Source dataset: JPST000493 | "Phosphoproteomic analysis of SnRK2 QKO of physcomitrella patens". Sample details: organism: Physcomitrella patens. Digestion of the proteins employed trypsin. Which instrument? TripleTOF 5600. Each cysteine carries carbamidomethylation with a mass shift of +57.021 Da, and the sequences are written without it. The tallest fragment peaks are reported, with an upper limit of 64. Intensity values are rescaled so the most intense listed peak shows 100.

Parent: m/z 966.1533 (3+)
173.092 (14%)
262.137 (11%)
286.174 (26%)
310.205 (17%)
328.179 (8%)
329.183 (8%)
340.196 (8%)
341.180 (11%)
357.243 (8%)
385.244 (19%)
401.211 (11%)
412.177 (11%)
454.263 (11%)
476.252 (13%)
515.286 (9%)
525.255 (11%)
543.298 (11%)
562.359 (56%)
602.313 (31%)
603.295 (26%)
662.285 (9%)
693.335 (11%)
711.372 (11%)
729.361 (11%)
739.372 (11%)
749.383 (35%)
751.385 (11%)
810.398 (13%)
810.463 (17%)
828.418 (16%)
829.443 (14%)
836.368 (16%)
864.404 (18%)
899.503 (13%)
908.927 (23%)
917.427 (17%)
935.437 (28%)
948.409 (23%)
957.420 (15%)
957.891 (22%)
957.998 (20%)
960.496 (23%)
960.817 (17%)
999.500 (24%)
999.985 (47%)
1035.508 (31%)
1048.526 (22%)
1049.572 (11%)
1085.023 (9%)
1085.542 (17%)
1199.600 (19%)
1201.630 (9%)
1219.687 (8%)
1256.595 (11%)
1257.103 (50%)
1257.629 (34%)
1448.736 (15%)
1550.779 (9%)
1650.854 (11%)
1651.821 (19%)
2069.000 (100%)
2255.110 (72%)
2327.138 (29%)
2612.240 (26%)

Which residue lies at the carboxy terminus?
K, lysine.

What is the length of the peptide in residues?
Peptide length = 28 residues.

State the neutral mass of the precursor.
Take the m/z, subtract 1.00728, multiply what remains by 3, and you get 2895.438 Da.

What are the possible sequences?
TALVDAASVASLM[+15.9949]TTTEAVIADFPKDDK (confidence 99%)

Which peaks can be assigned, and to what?
y2 at 262.137 | y5 at 602.313 | y6 at 749.383 | y7 at 864.404 | y8 at 935.437 | y9 at 1048.526 | y15 at 1650.854 | y18++ at 999.500 | y19 at 2069.000 | y21 at 2255.110 | y24++ at 1256.595 | b2 at 173.092 | b3 at 286.174 | b4 at 385.244 | b15 at 1448.736 | y8-H2O at 917.427 | y11-NH3 at 1201.630 | b8-H2O at 711.372 | parent-NH3+++ at 960.496 | int. AASV at 329.183 | int. PKD at 341.180